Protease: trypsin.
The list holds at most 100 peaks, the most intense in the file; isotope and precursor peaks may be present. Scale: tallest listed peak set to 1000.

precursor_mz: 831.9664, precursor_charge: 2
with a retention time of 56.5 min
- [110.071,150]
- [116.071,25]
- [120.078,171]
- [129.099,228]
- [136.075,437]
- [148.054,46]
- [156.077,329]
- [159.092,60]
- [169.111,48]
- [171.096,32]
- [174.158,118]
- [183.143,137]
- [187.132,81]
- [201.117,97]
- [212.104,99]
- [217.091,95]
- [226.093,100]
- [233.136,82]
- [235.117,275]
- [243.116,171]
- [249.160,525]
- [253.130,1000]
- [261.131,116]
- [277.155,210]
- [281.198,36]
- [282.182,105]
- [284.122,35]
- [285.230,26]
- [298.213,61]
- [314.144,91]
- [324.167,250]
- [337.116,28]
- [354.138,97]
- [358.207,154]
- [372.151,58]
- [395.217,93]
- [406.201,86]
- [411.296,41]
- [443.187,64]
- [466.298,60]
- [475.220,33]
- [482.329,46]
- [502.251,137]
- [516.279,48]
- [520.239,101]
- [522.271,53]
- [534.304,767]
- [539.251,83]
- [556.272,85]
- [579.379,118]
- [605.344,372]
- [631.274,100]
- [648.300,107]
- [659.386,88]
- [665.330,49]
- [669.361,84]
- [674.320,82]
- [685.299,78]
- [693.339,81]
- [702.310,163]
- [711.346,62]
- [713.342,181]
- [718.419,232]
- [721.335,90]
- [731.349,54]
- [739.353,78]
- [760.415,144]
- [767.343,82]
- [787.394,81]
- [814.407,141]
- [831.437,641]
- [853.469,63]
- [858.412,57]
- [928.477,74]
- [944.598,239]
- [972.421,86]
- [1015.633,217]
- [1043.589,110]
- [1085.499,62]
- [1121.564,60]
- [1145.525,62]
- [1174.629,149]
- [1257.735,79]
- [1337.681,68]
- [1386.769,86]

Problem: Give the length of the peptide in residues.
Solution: 15 amino acid residues.

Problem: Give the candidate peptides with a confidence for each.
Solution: YIENQALLLAPIAPH
Probability correct: 99%
Not ruled out: none in contention

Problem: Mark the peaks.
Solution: immonium H (110.07), immonium Y (136.08), y1 (156.08), a2 (249.16), y2 (253.13), b2 (277.16), internal LAP (282.18), internal ALL (298.21), internal NQA (314.14), y3 (324.17), internal ENQ (372.15), b3 (406.20), internal ALLL (411.30), internal ENQA (443.19), b4 (520.24), y5 (534.30), y6 (605.34), b5-NH3 (631.27), b5 (648.30), b6-NH3 (702.31), y7 (718.42), b7-H2O (814.41), b8-NH3 (928.48), y9 (944.60), y10 (1015.63), y12 (1257.74), y13 (1386.77)